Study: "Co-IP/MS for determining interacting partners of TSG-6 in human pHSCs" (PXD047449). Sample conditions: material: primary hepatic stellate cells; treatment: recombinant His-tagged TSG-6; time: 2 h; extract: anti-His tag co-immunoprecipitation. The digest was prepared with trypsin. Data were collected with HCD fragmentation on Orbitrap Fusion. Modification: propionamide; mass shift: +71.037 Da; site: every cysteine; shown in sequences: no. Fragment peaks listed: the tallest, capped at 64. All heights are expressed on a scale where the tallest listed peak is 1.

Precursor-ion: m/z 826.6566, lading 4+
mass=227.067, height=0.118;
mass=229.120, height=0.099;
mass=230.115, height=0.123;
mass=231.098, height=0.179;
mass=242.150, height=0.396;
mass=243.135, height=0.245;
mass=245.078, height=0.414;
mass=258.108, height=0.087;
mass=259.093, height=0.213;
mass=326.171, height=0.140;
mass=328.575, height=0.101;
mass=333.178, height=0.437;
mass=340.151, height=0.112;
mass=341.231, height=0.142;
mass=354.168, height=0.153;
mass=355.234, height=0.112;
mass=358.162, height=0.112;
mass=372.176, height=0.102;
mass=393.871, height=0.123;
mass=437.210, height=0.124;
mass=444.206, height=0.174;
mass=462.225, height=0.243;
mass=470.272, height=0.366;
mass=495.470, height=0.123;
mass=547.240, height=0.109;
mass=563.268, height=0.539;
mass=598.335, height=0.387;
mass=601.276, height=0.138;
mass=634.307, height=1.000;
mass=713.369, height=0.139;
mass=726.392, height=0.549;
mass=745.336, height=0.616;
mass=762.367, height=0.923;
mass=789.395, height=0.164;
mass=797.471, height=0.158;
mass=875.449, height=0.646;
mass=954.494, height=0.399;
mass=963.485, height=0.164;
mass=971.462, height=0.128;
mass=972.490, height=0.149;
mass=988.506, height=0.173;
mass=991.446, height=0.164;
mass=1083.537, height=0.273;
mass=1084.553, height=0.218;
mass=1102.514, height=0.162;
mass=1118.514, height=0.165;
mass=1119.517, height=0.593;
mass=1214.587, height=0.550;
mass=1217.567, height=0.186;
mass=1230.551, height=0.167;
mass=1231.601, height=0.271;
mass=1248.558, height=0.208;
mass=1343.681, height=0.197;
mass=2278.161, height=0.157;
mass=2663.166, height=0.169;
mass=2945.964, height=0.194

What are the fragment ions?
ED-H2O internal	227.07
VE internal	229.12
TQ internal	230.12
TE internal	231.10
QL internal	242.15
LE internal	243.14
ED internal	245.08
EQ internal	258.11
EE internal	259.09
y3	333.18
VEE-H2O internal	340.15
b3	341.23
LEE-H2O internal	354.17
VEE internal	358.16
LEE internal	372.18
y4-H2O	444.21
y4	462.23
b4	470.27
y5	563.27
b5	598.34
y6	634.31
b12-H2O 2+	713.37
b6	726.39
y7-NH3	745.34
y7	762.37
y8	875.45
b8	954.49
b16-NH3 2+	963.49
b9	1083.54
y19-NH3 2+	1102.51
y10	1119.52
b10	1214.59
y11-H2O	1230.55
y11	1248.56

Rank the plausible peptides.
RALEQQVEEMKTQLEELEDELQATEDAK - 99%

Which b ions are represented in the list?
b3, b4, b5, b6, b8, b9 and b10.